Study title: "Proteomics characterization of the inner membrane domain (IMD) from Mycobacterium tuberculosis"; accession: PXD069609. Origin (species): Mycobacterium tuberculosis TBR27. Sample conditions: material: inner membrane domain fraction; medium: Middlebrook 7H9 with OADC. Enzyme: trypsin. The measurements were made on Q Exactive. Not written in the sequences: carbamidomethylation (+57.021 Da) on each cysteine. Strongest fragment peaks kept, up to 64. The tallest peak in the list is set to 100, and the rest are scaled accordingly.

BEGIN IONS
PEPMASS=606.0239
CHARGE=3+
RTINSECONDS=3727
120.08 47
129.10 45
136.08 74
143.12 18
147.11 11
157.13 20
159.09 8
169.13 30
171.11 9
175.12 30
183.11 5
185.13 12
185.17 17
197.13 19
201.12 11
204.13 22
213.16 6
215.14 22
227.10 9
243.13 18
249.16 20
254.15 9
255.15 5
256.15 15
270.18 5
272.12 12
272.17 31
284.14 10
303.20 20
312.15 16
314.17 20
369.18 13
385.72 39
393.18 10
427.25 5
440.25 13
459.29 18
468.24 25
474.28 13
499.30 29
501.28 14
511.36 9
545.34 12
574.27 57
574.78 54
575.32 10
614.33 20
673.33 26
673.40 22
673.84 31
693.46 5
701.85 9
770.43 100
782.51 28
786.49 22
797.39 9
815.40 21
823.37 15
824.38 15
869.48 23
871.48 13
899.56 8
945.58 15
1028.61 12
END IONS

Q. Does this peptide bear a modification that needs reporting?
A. Nope.

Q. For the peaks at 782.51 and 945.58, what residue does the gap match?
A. Observed difference: 163.07. Matching residue: tyrosine (Y). Residue mass: 163.06.

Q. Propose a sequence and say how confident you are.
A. KLGLVLSAYTPVDGVVGK (confidence 0.99)

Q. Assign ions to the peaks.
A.
- 147.11: y1
- 204.13: y2
- 303.20: y3
- 459.29: y5
- 385.72: y8++
- 871.48: y9
- 511.36: b5
- 782.51: b8
- 945.58: b9
- 129.10: y1-H2O
- 693.46: b7-H2O
- 1028.61: b10-H2O
- 270.18: internal GLV
- 272.12: internal VDG
- 312.15: internal PVD
- 369.18: internal PVDG
- 468.24: internal PVDGV
- 136.08: Y immonium

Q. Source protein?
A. Helicase (helZ, A0AAD2IUA5), residues 392 to 409; it is shared, with other genes numbering 1.